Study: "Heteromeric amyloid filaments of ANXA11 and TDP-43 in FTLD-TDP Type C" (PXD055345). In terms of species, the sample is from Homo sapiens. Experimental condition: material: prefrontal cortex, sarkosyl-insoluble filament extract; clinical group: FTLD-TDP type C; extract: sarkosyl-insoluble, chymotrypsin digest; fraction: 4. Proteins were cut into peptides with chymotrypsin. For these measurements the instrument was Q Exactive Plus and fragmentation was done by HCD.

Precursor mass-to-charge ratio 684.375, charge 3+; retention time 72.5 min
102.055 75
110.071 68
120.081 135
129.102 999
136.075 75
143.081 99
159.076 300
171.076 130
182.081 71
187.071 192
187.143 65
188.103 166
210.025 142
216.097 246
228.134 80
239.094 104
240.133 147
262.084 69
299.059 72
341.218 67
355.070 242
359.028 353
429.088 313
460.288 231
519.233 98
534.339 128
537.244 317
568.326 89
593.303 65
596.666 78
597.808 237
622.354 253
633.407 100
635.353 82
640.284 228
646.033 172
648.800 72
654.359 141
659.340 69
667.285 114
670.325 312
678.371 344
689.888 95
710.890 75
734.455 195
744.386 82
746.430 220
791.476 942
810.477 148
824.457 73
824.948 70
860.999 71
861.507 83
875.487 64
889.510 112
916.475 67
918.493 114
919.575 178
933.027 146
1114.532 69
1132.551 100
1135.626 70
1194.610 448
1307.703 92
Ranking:
  DASGTKLATASEKGTVIRVF (0.99)
Chemical formula: C89H151N25O30
Explained intensity: 45%
Backbone bonds with an ion: 14 of 19
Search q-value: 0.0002
Observed mass: 2050.103 Da
Stretches of unproven order: T9-A10, S11-E12, I17-F20
What each peak is: 791.476 y7+; 678.371 parent-H2O+++; 159.076 a2+; 622.354 y18+++; 216.097 internal ASG; 460.288 y8++; 746.430 y14++; 734.455 y6+; 187.071 b2+; 919.575 y8+; 646.033 y19+++; 810.477 y15++; 933.027 y18++; 120.081 Imm-F; 534.339 y4+; 889.510 y17++; 1132.551 b12+; 633.407 y5+; 689.888 y13++; 568.326 y10++; 861.507 y16++ isotope; 744.386 b8+; 102.055 Imm-E; 860.999 y16++; 659.340 b14++; 1114.532 b12-H2O+; 916.475 b10+